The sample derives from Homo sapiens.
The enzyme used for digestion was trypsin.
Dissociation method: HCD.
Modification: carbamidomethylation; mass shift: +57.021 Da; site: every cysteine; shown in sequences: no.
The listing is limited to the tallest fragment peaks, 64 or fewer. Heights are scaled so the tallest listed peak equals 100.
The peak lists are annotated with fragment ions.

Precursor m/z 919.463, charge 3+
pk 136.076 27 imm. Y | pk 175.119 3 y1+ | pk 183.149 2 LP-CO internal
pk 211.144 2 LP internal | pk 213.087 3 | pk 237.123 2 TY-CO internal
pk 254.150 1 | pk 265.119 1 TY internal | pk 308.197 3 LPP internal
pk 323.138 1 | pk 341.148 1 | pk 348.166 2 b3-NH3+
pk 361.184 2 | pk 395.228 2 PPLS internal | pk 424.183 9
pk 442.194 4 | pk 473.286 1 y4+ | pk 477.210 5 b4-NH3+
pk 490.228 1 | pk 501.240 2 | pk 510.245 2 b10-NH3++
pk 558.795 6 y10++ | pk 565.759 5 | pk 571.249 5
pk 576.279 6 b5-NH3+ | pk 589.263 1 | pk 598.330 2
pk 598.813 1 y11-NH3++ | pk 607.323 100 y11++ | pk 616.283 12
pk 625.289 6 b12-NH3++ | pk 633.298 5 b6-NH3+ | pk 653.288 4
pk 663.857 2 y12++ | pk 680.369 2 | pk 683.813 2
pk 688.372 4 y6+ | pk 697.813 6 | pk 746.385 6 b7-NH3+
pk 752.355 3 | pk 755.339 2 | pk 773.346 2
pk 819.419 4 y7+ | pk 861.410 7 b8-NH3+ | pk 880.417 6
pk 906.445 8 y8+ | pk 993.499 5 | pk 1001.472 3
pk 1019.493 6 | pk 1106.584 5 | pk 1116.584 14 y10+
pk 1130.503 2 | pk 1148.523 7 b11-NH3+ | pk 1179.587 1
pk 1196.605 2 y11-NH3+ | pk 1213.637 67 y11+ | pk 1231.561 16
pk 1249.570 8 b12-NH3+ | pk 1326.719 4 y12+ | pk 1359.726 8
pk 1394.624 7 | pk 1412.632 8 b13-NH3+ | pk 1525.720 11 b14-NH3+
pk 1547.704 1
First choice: QVHEVGLDGTETYLPPLSMSQNLAR picked at isotope +1, 85%
Modified residues: none | Elemental formula: C119H191N33O40S | Calculated monoisotopic mass: 2754.3647 Da | Share of listed intensity explained: 71% | From protein: Mediator of RNA polymerase II transcription subunit 17 (MED17, Q9NVC6) | Residues: 18-42 | Organism: Homo sapiens | Order not fixed by the main ion series: Q1-Y13, P16-L17, S20-Q21, N22-A24